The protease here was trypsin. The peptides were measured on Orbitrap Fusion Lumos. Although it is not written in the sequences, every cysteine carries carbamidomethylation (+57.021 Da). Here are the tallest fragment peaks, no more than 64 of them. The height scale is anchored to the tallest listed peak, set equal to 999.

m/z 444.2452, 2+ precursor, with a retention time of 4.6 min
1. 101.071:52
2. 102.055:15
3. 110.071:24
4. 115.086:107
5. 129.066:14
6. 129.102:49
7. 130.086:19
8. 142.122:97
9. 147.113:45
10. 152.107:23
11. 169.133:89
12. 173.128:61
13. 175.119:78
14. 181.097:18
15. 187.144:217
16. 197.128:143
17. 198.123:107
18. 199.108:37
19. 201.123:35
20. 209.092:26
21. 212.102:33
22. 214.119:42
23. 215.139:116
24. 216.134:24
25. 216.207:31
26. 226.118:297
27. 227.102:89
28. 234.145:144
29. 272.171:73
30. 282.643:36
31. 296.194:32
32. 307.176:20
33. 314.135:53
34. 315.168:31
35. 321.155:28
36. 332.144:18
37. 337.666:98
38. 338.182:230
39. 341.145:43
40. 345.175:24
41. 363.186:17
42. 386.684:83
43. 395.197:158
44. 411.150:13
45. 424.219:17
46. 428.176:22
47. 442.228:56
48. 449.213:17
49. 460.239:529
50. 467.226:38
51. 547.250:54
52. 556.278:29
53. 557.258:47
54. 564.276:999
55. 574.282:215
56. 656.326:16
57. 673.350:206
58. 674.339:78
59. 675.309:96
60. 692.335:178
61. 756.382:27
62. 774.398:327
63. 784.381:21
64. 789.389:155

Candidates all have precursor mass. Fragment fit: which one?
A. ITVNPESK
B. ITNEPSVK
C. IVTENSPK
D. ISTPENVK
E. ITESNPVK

Selected: A, ITVNPESK. The b and y ion matches total 8 for A, 4 for B, 3 for C, 3 for D and 4 for E.

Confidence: 0.99
Ion assignments: 102.055: E immonium, 129.102: y1-H2O+, 130.086: y1-NH3+, 147.113: y1+, 187.144: a2+, 197.128: b2-H2O+, 215.139: b2+, 216.134: y2-H2O+, 234.145: y2+, 296.194: b3-H2O+, 314.135: int(PES), 315.168: int(TVN), 341.145: int(NPE), 345.175: y3-H2O+, 363.186: y3+, 428.176: int(NPES), 442.228: y4-H2O+, 460.239: y4+, 557.258: y5-NH3+, 574.282: y5+, 656.326: y6-NH3+, 673.350: y6+, 756.382: y7-H2O+, 774.398: y7+